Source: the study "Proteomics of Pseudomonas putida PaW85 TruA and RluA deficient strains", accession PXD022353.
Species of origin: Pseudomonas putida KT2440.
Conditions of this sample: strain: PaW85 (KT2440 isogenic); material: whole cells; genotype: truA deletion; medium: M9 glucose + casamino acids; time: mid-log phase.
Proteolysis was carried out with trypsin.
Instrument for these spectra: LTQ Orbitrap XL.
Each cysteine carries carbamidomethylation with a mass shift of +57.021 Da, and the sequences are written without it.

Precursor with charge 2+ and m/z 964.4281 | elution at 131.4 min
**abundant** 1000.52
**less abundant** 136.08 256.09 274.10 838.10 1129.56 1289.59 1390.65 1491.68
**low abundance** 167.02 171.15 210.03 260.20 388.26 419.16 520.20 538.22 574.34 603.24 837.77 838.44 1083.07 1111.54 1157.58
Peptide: DGTYTTCEPGSNAWQLK (almost certain)
Mods: only the fixed ones | Calculated mass: 1926.8418 Da | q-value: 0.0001 | Protein: LPS-assembly protein LptD (lptD, A5VXJ8) | Position in protein: 256-272 | Observed mass: 1926.842 Da | Order not fixed by the main ion series: D1-T3, P9-A13, L16-K17
Fragment matches: y2 = 260.20, y3 = 388.26, y4 = 574.34, y9 = 1000.52, y10 = 1129.56, y11 = 1289.59, y12 = 1390.65, y13 = 1491.68, b3 = 274.10, b5 = 538.22, y10-H2O = 1111.54, b3-H2O = 256.09, b4-H2O = 419.16, b5-H2O = 520.20, imm(Y) = 136.08